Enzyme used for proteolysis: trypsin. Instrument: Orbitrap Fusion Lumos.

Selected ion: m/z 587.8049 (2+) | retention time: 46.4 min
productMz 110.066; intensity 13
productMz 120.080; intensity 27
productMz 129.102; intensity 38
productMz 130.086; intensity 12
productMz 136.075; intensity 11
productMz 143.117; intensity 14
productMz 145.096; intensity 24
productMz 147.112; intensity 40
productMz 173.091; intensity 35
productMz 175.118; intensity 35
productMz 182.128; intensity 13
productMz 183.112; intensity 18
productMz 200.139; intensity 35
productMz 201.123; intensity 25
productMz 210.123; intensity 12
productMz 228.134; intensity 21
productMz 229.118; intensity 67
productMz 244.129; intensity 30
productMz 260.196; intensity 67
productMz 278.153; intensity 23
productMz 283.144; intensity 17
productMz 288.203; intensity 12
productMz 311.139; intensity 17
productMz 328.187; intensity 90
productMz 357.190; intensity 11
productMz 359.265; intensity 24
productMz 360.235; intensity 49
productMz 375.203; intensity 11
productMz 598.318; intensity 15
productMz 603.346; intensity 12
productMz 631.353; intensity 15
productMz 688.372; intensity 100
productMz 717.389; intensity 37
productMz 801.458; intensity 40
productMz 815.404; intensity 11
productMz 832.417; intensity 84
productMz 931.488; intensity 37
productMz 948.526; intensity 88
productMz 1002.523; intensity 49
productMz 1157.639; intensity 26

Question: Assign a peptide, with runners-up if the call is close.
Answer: TAAVDNSVEIR
Match probability: 99%

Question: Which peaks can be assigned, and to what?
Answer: 175.118 = y1, 288.203 = y2, 603.346 = y5, 717.389 = y6, 832.417 = y7, 931.488 = y8, 1002.523 = y9, 173.091 = b2, 244.129 = b3, 145.096 = a2